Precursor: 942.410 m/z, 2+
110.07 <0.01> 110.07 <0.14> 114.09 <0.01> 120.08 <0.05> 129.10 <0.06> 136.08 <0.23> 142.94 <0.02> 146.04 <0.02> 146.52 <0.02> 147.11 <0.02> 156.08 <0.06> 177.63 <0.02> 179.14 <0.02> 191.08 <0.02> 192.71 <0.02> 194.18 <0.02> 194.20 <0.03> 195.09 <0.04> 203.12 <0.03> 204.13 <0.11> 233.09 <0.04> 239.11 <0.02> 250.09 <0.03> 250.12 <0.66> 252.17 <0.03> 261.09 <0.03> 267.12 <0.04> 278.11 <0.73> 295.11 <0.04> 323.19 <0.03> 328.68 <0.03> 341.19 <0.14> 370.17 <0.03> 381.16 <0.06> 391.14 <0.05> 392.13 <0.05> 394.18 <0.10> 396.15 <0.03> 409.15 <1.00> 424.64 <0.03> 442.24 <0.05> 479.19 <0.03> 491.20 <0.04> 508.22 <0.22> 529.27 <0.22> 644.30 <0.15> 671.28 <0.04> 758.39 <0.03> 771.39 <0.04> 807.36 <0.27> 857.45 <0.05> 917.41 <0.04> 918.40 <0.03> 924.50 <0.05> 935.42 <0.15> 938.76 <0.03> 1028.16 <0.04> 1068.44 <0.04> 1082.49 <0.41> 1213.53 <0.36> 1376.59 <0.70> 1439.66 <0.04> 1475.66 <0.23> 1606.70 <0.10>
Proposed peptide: NYMVYMFQYDSTHGK, very strong
Mods: none | Matched intensity: 88% | Observed mass: 1882.805 Da | Order not shown by the fragments: N1-Y2
Peaks accounted for:
409.15  b3
278.11  b2
1376.59  y11
250.12  a2
1082.49  y9
1213.53  y10
807.36  y7
1475.66  y12
136.08  Imm-Y
508.22  b4
529.27  y5
644.30  y6
935.42  y8
110.07  Imm-H
341.19  y3
204.13  y2
1606.70  y13
394.18  internal YMV
129.10  y1-H2O
381.16  a3
392.13  b3-NH3
442.24  y4
120.08  Imm-F
391.14  b3-H2O
195.09  internal HG
295.11  internal YM
671.28  b5
267.12  internal YM-CO
491.20  b4-NH3
917.41  y8-H2O
918.40  y8-NH3
261.09  b2-NH3
239.11  internal TH
147.11  y1

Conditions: The material is from Homo sapiens. The peptide ions were fragmented by HCD.